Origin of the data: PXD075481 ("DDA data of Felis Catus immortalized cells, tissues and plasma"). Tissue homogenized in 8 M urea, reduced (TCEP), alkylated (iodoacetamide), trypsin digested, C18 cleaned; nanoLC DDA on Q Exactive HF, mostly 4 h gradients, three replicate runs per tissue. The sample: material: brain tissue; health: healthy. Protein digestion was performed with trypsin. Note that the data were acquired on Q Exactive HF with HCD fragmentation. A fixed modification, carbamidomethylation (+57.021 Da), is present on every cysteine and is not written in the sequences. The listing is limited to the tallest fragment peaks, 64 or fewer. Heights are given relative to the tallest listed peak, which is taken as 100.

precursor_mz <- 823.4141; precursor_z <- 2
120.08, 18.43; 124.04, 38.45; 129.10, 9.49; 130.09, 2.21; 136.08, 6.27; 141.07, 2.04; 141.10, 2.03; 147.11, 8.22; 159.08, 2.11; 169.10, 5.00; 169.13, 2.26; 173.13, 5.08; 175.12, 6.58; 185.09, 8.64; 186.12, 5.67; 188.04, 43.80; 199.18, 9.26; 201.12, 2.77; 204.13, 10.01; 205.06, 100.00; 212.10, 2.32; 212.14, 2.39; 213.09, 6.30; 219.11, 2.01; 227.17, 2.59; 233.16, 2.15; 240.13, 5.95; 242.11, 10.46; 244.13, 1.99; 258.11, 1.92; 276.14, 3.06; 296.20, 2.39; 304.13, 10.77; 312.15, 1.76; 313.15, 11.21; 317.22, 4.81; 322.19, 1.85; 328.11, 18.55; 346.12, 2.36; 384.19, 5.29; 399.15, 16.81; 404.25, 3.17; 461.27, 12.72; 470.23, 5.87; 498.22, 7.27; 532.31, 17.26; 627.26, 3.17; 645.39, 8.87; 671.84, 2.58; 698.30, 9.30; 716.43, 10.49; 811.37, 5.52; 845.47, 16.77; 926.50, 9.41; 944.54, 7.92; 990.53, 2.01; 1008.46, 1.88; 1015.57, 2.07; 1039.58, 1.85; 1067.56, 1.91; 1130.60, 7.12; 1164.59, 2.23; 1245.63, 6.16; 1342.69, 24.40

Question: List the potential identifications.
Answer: GM(ox)VPDDAVEALAGSLGK - 0.99

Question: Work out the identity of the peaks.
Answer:
y1-H2O	129.10
y1-NH3	130.09
b2-CH4SO	141.07
y1	147.11
internal SL-CO	173.13
internal PD-CO	185.09
y2-H2O	186.12
internal SL	201.12
y2	204.13
b2	205.06
internal PD	213.09
b3-CH4SO	240.13
a3	276.14
b3	304.13
internal VPD	312.15
y3	317.22
internal PDD	328.11
internal PDDA	399.15
y4	404.25
y5	461.27
internal PDDAV	498.22
y6	532.31
internal PDDAVE	627.26
y7	645.39
y14^2+	671.84
y8	716.43
y9	845.47
y10	944.54
y11	1015.57
y12	1130.60
y13	1245.63
y14	1342.69

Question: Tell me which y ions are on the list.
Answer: y1, y2, y3, y4, y5, y6, y7, y8, y9, y10, y11, y12, y13 and y14.

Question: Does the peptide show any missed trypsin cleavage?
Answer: No missed cleavages.